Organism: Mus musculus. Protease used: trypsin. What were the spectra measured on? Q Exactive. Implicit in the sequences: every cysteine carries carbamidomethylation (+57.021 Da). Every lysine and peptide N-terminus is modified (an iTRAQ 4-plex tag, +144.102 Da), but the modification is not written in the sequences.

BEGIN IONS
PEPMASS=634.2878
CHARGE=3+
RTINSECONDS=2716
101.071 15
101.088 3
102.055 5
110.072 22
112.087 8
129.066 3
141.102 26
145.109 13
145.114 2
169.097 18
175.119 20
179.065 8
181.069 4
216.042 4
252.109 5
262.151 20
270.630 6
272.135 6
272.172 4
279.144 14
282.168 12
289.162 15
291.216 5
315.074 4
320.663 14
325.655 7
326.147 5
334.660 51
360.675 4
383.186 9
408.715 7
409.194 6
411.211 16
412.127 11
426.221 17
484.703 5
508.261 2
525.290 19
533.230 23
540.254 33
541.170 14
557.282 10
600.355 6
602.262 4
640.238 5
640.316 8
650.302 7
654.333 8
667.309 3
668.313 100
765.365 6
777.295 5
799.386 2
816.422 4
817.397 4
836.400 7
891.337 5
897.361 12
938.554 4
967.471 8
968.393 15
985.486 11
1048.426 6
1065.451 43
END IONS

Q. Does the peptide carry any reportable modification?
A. Affirmative: phosphorylation on Y9.

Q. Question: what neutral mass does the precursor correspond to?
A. The value is 1899.842 Da, the product of (m/z − 1.00728) and 3.

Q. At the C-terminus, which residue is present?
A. It is arginine (R).

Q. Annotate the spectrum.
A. imm. Q 101.071, imm. E 102.055, imm. H 110.072, imm. R-NH3 112.087, int(PA-CO) 141.102, tag ion 145.109, int(PA) 169.097, y1 175.119, imm. Y(ph) 216.042, int(HN) 252.109, b3^2+ 270.630, y2-NH3 272.135, b1 282.168, y2 289.162, int(AY(ph)) 315.074, b4-H2O^2+ 325.655, b4-NH3^2+ 326.147, b4^2+ 334.660, b5^2+ 383.186, y3-NH3 409.194, b2 411.211, int(PAY(ph)) 412.127, y3 426.221, y7^2+ 484.703, y4-NH3 508.261, y4 525.290, y8^2+ 533.230, b3 540.254, int(PAY(ph)E) 541.170, int(PAY(ph)EV) 640.238, a4 640.316, b4-H2O 650.302, y5 654.333, b4 668.313, b5 765.365, int(PAY(ph)EVH) 777.295, b6 836.400, y6 897.361, y7 968.393, y8-NH3 1048.426, y8 1065.451

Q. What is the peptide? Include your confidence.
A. HEEQPAPAY(ph)EVHNR
Confidence in the match: 99%
Lower-ranked matches: none close

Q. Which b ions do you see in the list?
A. b1, b2, b3, b4, b5 and b6.

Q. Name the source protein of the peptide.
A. Tight junction protein 1 (Tjp1, P39447), residues 1156 to 1169.